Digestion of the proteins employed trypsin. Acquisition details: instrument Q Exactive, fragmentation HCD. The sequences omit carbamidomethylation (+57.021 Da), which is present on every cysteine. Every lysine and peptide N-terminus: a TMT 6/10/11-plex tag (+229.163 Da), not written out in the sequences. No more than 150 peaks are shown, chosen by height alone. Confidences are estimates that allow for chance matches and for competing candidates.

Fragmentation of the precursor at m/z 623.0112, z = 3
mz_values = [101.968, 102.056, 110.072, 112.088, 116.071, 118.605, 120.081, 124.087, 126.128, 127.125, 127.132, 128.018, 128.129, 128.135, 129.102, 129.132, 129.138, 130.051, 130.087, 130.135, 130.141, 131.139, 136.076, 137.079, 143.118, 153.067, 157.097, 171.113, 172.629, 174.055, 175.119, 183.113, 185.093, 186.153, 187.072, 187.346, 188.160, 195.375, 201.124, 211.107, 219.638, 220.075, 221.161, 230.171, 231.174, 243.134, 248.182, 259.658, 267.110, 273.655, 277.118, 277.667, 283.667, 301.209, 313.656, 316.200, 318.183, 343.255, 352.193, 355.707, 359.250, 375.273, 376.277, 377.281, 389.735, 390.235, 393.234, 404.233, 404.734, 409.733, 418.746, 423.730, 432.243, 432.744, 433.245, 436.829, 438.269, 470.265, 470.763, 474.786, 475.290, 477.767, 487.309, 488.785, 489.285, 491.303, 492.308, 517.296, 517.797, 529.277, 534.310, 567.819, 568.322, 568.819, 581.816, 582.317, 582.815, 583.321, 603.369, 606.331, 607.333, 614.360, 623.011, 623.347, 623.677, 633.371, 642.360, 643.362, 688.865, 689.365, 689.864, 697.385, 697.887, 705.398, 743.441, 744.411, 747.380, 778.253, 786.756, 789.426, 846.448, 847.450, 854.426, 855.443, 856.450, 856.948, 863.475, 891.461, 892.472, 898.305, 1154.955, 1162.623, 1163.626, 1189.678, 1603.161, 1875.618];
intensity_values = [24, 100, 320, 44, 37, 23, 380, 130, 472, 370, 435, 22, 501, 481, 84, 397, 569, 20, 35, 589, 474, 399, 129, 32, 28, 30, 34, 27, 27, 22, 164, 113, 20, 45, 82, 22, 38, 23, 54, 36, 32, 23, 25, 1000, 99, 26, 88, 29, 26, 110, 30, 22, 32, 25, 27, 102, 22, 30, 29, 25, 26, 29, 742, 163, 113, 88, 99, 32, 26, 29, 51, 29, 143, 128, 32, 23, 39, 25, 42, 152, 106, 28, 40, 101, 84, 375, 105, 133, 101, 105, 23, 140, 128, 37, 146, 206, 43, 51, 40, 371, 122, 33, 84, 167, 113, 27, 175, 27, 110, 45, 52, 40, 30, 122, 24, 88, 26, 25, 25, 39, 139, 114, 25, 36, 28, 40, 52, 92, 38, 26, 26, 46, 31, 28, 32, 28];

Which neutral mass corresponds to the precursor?
Taking the proton mass 1.00728 off the m/z and then multiplying by 3 gives 1866.012 Da.

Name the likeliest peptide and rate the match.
{"RCLFGLGEVDDK": "99%"}

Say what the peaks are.
376.28,y1
491.30,y2
606.33,y3
705.40,y4
891.46,y6
273.66,b2++
863.48,b5
432.24,b5++
488.79,b6++
517.30,b7++
1162.62,b8
581.82,b8++
688.87,b10++
359.25,y1-NH3
529.28,b2-NH3
642.36,b3-NH3
789.43,b4-NH3
846.45,b5-NH3
423.73,b5-NH3++
623.01,prec+++
143.12,int GL-CO
171.11,int GL
187.07,int GE
318.18,int LFG
102.06,imm(E)
112.09,imm(R-NH3)
120.08,imm(F)
230.17,tag ion
126.13,reporter
127.13,reporter
127.13,reporter
128.13,reporter
128.14,reporter
129.13,reporter
129.14,reporter
130.14,reporter
130.14,reporter
131.14,reporter
231.17,tag ion 13C
377.28,y1 13C
432.74,b5++ 13C
433.25,b5++ 13C2
489.29,b6++ 13C
492.31,y2 13C
517.80,b7++ 13C
582.32,b8++ 13C
582.82,b8++ 13C2
583.32,b8++ 13C3
607.33,y3 13C
623.35,prec+++ 13C
623.68,prec+++ 13C2
643.36,b3-NH3 13C
689.37,b10++ 13C
689.86,b10++ 13C2
847.45,b5-NH3 13C
1163.63,b8 13C

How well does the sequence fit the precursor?
Against the calculated m/z of 623.0098, the error is +2.3 ppm.

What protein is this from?
Kelch-like protein 41 (Klhl41, A2AUC9), residues 388 to 399.